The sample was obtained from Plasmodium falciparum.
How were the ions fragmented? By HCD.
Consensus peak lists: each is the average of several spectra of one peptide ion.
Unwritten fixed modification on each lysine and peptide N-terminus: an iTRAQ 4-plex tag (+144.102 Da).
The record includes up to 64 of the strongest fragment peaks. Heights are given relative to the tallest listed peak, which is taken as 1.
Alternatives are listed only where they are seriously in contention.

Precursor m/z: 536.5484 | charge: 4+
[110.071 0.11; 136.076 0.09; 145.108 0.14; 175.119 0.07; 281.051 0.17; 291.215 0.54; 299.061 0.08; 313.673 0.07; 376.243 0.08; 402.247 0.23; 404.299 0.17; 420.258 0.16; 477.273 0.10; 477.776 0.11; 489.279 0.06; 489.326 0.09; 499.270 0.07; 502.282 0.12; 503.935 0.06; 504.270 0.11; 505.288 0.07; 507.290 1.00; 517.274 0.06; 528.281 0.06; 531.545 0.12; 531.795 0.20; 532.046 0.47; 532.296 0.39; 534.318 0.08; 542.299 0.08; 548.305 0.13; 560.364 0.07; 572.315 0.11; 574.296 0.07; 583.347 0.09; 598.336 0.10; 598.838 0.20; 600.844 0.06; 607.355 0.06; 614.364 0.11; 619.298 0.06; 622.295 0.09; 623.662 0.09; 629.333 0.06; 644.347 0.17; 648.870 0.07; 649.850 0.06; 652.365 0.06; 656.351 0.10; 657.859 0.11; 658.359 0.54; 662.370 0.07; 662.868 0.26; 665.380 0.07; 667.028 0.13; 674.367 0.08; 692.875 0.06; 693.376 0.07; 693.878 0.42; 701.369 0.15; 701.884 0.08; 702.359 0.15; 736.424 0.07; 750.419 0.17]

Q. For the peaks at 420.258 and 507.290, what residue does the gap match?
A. The residue matching the gap of 87.032 is serine (S), residue mass 87.032.

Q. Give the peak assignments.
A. 291.22 -> y1 +K | 420.26 -> y2 +E | 507.29 -> y3 +S | 644.35 -> y4 +H | 548.31 -> y12+++ | 629.33 -> y14+++ +QD | 614.36 -> b4 | 600.84 -> b8++ | 658.36 -> b9++ +D | 693.88 -> b10++ +A | 750.42 -> b11++ +L | 402.25 -> y2-H2O | 489.28 -> y3-H2O | 313.67 -> y4-H2O++ | 692.88 -> y10-NH3++ | 649.85 -> b9-NH3++ | 532.05 -> p-H2O++++ | 532.30 -> p-NH3++++ | 499.27 -> EKD-H2O internal | 517.27 -> EKD internal | 574.30 -> GEKD internal | 110.07 -> imm. H | 145.11 -> whole tag | 693.38 -> y10-NH3++ 13C

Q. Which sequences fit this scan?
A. LQDLQGEKDALHSEK (prob. 99%)

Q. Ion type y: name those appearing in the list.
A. y1, y2, y3, y4, y12 and y14.

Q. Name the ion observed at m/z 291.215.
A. That's y1 at m/z 291.215, in other words the last residue (K), charge 1+.

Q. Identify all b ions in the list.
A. b4, b8, b9, b10 and b11.